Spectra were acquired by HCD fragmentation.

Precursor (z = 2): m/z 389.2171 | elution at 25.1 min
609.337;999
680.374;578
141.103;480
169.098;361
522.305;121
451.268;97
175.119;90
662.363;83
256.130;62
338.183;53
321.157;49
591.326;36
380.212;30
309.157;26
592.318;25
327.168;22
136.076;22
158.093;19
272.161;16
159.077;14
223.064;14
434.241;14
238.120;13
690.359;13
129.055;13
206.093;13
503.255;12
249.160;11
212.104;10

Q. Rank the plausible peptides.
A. PASALYR
Conf.: 99%

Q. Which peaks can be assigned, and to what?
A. 136.076 Y immonium, 141.103 a2, 158.093 y1-NH3, 159.077 int(AS), 169.098 b2, 175.119 y1, 238.120 b3-H2O, 256.130 b3, 272.161 int(SAL), 309.157 b4-H2O, 321.157 y2-NH3, 327.168 b4, 338.183 y2, 380.212 prec-H2O 2+, 434.241 y3-NH3, 451.268 y3, 522.305 y4, 591.326 y5-H2O, 609.337 y5, 662.363 y6-H2O, 680.374 y6

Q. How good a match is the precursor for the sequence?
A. The theoretical value, m/z 389.2163, yields a relative error of +2.0 ppm.

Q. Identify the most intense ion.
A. m/z 609.337 is labelled y5, which refers to the last 5 residues (SALYR), charge 1+.